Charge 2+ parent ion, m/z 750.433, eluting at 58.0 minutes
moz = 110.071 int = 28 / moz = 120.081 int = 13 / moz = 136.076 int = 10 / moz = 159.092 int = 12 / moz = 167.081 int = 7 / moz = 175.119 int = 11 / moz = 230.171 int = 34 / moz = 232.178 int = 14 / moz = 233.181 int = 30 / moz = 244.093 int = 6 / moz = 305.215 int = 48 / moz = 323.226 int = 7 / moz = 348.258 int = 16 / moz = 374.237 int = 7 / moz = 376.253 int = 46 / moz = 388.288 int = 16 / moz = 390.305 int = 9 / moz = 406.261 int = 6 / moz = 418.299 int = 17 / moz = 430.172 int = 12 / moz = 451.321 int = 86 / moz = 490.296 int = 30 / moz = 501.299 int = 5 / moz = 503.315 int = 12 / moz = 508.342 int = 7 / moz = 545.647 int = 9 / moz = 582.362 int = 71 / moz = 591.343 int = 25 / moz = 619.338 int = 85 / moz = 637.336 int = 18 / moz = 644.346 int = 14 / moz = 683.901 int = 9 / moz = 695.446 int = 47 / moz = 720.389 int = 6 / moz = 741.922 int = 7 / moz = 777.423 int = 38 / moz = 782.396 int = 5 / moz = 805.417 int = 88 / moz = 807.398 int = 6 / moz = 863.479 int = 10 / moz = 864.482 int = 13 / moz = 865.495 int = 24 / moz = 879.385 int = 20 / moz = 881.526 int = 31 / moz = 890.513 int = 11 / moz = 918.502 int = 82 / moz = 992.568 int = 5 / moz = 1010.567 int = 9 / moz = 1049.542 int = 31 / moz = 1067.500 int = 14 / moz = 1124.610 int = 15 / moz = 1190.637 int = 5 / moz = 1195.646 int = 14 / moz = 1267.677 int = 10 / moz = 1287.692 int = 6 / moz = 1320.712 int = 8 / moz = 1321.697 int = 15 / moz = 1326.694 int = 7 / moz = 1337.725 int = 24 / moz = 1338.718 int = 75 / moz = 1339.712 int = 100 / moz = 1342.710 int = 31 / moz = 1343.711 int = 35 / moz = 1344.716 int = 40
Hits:
1. (tmtpro)-ANEWLMK(tmtpro) (0.99)
Modified residues: a TMTpro tag on the N-terminus and a TMTpro tag on K7
Cleavages seen: 6 of 6
Protein: Myosin-14 (MYH14, Q7Z406)
Protein positions: 607-613
Organism: Homo sapiens
Measured neutral mass: 1498.851 Da
Order taken from the database: none
Peaks accounted for:
immonium W: 159.092
NE internal: 244.093
cleaved tag: 305.215
a1: 348.258
b1: 376.253
NEW internal: 430.172
y1: 451.321
b2: 490.296
y2: 582.362
a3: 591.343
b3: 619.338
y3: 695.446
prec-NH3^2+: 741.922
a4: 777.423
b4: 805.417
y4: 881.526
a5: 890.513
b5: 918.502
y5: 1010.567
b6: 1049.542
y6: 1124.610

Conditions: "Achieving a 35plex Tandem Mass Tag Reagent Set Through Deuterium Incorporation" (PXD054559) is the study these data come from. The sample is from Homo sapiens. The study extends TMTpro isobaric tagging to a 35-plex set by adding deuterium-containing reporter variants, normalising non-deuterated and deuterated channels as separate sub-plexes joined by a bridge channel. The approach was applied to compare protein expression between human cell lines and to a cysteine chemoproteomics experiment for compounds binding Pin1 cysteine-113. Digestion: trypsin. How were the ions fragmented? By HCD.